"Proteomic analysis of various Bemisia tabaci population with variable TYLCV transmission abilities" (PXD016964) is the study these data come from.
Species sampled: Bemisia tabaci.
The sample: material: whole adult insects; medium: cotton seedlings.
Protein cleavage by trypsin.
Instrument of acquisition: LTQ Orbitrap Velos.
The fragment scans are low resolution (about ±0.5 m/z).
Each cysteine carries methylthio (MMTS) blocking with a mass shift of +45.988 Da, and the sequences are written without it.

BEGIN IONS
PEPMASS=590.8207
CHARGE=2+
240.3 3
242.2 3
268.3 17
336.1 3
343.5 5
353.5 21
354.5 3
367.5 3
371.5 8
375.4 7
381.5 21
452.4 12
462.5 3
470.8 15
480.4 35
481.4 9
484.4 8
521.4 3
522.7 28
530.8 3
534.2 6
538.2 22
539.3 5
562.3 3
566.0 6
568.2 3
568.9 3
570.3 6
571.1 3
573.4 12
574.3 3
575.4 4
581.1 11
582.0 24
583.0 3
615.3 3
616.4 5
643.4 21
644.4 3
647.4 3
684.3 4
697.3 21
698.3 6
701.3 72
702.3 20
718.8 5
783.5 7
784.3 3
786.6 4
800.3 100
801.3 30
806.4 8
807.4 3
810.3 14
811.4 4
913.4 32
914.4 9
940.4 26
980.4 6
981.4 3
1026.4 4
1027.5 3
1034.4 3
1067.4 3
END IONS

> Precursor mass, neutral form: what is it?
1179.627 Da, where the mass equals 2 times (m/z − 1.00728).

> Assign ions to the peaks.
240.3 = a3, 268.3 = b3, 375.4 = y3, 452.4 = a5, 480.4 = b5, 481.4 = b5 13C, 538.2 = y4, 539.3 = y4 13C, 562.3 = y9^2, 582.0 = prec-H2O^2, 615.3 = a6, 643.4 = b6, 644.4 = b6 13C, 684.3 = y5-NH3, 701.3 = y5, 702.3 = y5 13C, 800.3 = y6, 801.3 = y6 13C, 806.4 = b7, 807.4 = b7 13C, 913.4 = y7, 914.4 = y7 13C, 1026.4 = y8, 1027.5 = y8 13C, 1034.4 = b9

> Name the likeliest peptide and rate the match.
1. GPLIVYYNNK: 99%